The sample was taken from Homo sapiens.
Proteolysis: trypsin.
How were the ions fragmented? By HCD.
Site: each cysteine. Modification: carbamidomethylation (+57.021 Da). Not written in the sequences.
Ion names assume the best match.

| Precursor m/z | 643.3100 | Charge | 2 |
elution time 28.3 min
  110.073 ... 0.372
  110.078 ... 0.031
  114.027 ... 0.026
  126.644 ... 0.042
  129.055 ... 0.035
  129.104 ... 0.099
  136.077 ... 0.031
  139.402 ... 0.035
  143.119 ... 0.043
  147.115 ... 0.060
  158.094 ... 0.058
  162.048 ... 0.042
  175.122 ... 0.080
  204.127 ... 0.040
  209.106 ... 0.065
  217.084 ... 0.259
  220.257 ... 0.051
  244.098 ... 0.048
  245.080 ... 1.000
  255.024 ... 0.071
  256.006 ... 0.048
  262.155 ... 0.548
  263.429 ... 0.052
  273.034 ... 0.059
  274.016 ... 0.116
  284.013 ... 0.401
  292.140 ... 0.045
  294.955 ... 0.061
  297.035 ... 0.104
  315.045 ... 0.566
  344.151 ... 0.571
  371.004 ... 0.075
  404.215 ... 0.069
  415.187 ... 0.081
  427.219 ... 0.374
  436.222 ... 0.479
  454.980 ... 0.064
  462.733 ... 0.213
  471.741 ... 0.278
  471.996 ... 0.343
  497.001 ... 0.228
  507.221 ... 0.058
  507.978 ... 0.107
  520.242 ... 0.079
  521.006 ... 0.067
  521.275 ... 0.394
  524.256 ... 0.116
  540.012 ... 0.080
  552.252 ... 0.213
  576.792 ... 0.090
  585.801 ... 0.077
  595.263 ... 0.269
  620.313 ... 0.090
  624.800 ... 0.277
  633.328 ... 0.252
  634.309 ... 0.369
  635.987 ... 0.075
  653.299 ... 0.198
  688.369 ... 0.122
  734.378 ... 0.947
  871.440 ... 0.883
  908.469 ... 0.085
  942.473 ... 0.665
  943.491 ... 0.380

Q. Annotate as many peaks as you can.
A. [(245.080, "b(2)"), (734.378, "y(6)"), (871.440, "y(7)"), (942.473, "y(8)"), (344.151, "b(3)"), (436.222, "y(7)++"), (521.275, "y(9)++"), (427.219, "y(7)-H2O++"), (110.073, "immonium H"), (634.309, "parent-H2O++"), (471.741, "y(8)++"), (217.084, "a(2)"), (633.328, "y(5)"), (552.252, "b(5)"), (462.733, "y(8)-H2O++"), (653.299, "b(6)"), (524.256, "a(5)"), (576.792, "y(10)-H2O++"), (415.187, "b(4)"), (175.122, "y(1)"), (520.242, "y(4)"), (585.801, "y(10)++"), (209.106, "internal-AH"), (158.094, "y(1)-NH3")]

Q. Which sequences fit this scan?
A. DEVAHTLTEN(+0.98)R
Conf.: very strong, 99%
Next best: nothing close

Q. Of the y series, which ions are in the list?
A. y1, y4, y5, y6, y7, y8, y9 and y10.

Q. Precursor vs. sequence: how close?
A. Theory gives m/z 643.3046; the error is then +8.4 ppm.